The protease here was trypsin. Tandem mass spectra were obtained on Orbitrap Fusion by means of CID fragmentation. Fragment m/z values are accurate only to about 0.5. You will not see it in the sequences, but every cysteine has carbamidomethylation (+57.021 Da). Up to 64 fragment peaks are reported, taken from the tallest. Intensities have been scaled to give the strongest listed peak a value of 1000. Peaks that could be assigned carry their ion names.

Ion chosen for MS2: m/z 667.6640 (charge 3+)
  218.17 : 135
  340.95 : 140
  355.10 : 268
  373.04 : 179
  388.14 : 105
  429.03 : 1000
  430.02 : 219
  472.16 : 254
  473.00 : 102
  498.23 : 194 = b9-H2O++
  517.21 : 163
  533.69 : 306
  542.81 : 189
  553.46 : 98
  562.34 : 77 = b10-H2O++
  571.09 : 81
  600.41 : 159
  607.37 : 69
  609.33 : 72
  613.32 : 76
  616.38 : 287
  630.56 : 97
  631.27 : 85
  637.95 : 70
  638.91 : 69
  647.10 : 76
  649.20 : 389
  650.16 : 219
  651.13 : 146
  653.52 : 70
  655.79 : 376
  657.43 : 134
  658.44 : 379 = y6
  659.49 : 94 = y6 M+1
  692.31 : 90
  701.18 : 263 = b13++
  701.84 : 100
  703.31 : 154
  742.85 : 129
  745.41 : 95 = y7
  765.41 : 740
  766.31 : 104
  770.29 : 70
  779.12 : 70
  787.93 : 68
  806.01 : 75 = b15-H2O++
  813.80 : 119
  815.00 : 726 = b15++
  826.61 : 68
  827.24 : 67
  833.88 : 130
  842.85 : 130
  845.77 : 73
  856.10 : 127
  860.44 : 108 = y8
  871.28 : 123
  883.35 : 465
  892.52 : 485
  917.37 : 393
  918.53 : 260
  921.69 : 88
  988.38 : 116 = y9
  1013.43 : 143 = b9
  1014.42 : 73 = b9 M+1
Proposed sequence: QIEEQAENAQDSGVEILK
Chance of being right: 90%
Other possibilities: none
Modifications: none | Elemental formula: C83H137N23O34 | Calculated mass: 1999.9698 Da | Residues whose order the peaks leave open: Q1-A9, V14-E15, I16-K18